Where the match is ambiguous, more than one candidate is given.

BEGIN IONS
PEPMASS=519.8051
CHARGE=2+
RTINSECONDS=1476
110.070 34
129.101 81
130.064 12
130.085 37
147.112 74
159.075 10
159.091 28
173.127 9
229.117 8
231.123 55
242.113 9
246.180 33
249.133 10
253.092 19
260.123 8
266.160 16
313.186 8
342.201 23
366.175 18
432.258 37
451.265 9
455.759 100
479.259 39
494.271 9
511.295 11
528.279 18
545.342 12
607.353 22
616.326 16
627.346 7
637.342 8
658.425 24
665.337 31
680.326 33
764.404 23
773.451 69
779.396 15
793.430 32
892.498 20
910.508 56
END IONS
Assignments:
ion	m/z
y1	147.112
y2	246.180
y3	432.258
y4	545.342
y5	658.425
y6	773.451
y7	910.508
y7++	455.759
b2	266.160
b4	494.271
b5	607.353
b6	793.430
b7	892.498
y1-H2O	129.101
y1-NH3	130.085
b2-NH3	249.133
parent-NH3++	511.295
int DL	229.117
int HD	253.092
int DLI	342.201
int HDL	366.175
int HDLI	479.259
int DLIW	528.279
immonium H	110.070
immonium W	159.091
Call: KHDLIWVK
Conf.: 0.99
Modifications: none
Calculated mass: 1037.6022 Da
Matched intensity: 77%
Protein match: Uncharacterized protein (Fjoh_3305, A5FEP7)
Position in protein: 119-126
Species: Flavobacterium johnsoniae

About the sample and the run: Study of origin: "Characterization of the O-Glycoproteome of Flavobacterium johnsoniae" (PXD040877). The sample material stems from Flavobacterium johnsoniae UW101. Conditions of this sample: strain: UW101; material: soluble fraction; extract: SDS-PAGE gel bands, trypsin digest. Proteins were subjected to digestion with trypsin. MS instrument: Orbitrap Fusion Lumos.